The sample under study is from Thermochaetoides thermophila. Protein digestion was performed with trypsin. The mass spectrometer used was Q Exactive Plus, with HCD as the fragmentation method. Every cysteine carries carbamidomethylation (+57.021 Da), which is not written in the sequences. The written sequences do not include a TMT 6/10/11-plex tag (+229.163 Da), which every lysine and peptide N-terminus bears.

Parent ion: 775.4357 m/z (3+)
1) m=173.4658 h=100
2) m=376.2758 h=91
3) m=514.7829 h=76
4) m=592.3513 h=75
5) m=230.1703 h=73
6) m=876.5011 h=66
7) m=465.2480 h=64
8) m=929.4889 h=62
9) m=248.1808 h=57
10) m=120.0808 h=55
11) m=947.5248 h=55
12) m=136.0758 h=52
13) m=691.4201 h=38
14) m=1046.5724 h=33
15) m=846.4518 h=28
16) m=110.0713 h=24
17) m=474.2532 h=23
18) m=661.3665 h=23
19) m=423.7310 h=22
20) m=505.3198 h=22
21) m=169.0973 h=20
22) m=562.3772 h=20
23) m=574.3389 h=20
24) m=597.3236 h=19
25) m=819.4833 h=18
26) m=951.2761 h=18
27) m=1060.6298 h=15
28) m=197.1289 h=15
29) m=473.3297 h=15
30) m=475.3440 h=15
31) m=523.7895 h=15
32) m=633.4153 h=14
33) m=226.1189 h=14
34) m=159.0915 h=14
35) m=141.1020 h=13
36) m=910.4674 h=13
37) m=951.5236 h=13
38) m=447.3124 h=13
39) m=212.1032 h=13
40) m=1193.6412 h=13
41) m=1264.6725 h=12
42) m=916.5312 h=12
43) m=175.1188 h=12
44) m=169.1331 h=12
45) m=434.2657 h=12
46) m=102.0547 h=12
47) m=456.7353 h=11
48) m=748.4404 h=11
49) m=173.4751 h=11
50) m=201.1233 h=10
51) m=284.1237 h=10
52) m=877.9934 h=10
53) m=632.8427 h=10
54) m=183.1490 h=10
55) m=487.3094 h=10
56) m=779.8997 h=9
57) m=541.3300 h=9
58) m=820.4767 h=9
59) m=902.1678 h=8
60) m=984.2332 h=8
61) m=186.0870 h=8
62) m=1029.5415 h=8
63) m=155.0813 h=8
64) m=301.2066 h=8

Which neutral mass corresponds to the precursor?
In daltons, 2323.285, from (m/z − 1.00728) × 3.

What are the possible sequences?
ASVSSNATVFAIAGQVSEK, 99%

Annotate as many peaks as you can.
y1 at 376.2758 | y3 at 592.3513 | tag ion at 230.1703 | y6 at 876.5011 | b8-H2O at 929.4889 | immonium F at 120.0808 | y7 at 947.5248 | y4 at 691.4201 | b9 at 1046.5724 | b7 at 846.4518 | b5 at 661.3665 | y2 at 505.3198 | b4 at 574.3389 | y5 at 819.4833 | y8 at 1060.6298 | b10 at 1193.6412 | b11 at 1264.6725 | immonium E at 102.0547 | int TV at 201.1233 | b3 at 487.3094 | int NA at 186.0870 | b9-NH3 at 1029.5415 | b1 at 301.2066

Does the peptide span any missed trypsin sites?
Missed sites: 0.

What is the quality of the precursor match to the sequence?
Since the calculated m/z is 775.4336, the error works out to +2.7 ppm.